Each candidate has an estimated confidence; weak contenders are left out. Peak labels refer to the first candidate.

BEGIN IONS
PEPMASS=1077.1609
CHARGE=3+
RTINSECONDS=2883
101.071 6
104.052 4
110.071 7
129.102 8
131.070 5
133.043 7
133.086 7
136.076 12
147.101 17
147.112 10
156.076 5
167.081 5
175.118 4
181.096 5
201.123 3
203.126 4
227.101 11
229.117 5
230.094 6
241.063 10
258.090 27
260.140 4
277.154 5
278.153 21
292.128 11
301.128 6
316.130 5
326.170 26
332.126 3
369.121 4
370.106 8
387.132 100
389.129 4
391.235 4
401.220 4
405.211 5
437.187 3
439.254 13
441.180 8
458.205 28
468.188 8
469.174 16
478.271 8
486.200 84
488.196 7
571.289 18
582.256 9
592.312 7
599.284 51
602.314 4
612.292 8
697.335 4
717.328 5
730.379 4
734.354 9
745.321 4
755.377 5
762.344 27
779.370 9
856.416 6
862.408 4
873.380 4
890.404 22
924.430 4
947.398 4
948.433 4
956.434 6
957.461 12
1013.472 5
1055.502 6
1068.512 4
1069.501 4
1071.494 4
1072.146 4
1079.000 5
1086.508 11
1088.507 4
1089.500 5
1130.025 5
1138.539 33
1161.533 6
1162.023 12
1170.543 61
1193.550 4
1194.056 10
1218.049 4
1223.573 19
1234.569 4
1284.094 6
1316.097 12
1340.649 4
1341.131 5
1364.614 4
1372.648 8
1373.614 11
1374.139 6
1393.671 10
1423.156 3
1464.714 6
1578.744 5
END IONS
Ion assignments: 147.112 y1 | 278.153 y2 | 391.235 y3 | 478.271 y4 | 592.312 y5 | 755.377 y6 | 856.416 y7 | 957.461 y8 | 1086.508 y9 | 1223.573 y10 | 612.292 y10 2+ | 1393.671 y12 | 697.335 y12 2+ | 1464.714 y13 | 1578.744 y14 | 948.433 y17 2+ | 1170.543 y21 2+ | 1234.569 y22 2+ | 1316.097 y23 2+ | 1372.648 y24 2+ | 258.090 b2 | 387.132 b3 | 486.200 b4 | 599.284 b5 | 762.344 b6 | 890.404 b7 | 129.102 y1-H2O | 260.140 y2-H2O | 1068.512 y9-H2O | 1069.501 y9-NH3 | 1138.539 y21-CH4SO 2+ | 1161.533 y21-H2O 2+ | 1162.023 y21-NH3 2+ | 1284.094 y23-CH4SO 2+ | 369.121 b3-H2O | 468.188 b4-H2O | 873.380 b7-NH3 | 1373.614 b12-H2O | 133.043 a1 | 230.094 a2 | 458.205 a4 | 571.289 a5 | 734.354 a6 | 862.408 a7 | 1071.494 parent-NH3 3+ | 201.123 internal SI | 227.101 internal PE | 229.117 internal EV | 277.154 internal LY | 292.128 internal YQ | 326.170 internal PEV | 332.126 internal PSM[Oxidation] | 405.211 internal LYQ | 439.254 internal PEVL | 602.314 internal PEVLY | 730.379 internal PEVLYQ | 101.071 immonium Q | 104.052 immonium M | 110.071 immonium H | 136.076 immonium Y
Top hit: C[Carbamidomethyl]PEVLYQPSM[Oxidation]IGMENAGIHETTYNSIMK (confidence 60%); C[Carbamidomethyl]PEVLYQPSMIGM[Oxidation]ENAGIHETTYNSIMK (confidence 40%)
These differ only in where the modification sits.
Precursor neutral mass: 3228.461 Da

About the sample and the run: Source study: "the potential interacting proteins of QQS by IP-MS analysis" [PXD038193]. Sample species: Arabidopsis thaliana. Sample conditions: material: anthers; time: flower stage 12-15; genotype: QQS overexpression (35S:QQS-GFP); extract: anti-GFP immunoprecipitation. Protease for the digest: trypsin. Acquisition: HCD on LTQ.